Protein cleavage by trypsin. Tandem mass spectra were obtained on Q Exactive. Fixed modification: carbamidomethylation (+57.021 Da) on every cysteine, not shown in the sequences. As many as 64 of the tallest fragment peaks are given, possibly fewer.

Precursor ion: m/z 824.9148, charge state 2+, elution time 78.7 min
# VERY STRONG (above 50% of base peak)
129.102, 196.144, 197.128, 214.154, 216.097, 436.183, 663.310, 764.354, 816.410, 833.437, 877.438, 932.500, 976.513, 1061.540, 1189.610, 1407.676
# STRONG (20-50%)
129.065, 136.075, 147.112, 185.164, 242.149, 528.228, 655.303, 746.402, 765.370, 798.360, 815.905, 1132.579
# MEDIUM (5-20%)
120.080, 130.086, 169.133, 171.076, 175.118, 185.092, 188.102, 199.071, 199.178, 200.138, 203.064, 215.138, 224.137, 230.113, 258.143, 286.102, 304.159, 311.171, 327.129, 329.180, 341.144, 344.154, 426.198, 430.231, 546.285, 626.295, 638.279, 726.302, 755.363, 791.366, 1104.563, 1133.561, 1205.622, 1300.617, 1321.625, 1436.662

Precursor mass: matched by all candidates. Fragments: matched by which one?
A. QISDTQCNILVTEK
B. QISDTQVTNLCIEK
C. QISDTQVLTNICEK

Answer: C
How many b and y ions does each candidate match? 7 for A, 8 for B and 11 for C.

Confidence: very strong
Labelled peaks: 147.112 is y1; 436.183 is y3; 663.310 is y5; 764.354 is y6; 877.438 is y7; 976.513 is y8; 1104.563 is y9; 1205.622 is y10; 1407.676 is y12; 242.149 is b2; 329.180 is b3; 129.102 is y1-H2O; 130.086 is y1-NH3; 258.143 is y2-H2O; 224.137 is b2-H2O; 311.171 is b3-H2O; 426.198 is b4-H2O; 528.228 is b5-NH3; 655.303 is b6-H2O; 755.363 is b7-NH3; 214.154 is a2; 815.905 is prec-H2O²⁺; 816.410 is prec-NH3²⁺; 188.102 is internal TN-CO; 197.128 is internal LT-H2O; 203.064 is internal SD; 215.138 is internal LT; 216.097 is internal TN; 230.113 is internal TQ